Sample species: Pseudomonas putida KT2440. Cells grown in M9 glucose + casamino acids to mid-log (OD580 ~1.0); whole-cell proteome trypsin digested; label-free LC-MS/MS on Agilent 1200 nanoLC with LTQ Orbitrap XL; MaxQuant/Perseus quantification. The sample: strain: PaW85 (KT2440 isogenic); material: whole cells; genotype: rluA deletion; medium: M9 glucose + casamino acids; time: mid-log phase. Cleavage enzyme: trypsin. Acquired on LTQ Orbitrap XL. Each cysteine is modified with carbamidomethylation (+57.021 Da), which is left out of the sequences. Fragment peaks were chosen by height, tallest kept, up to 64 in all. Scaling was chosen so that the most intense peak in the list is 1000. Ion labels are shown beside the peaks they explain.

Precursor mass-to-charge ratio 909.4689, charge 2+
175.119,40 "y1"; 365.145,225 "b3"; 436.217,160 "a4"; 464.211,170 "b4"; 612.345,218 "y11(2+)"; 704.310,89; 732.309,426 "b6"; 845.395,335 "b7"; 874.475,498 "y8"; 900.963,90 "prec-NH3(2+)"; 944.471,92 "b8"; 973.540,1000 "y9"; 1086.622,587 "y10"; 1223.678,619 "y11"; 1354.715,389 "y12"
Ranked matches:
* YSNVMHIVSNVTGQLR (0.90)
Modifications: none
Chemical formula: C78H128N24O24S
Calculated monoisotopic mass: 1816.9254 Da
Precursor error: -1.2 ppm
Protein match: Anthranilate synthase component 1 (trpE, Q88QS1)
Order not fixed by the main ion series: Y1-N3, S9-L15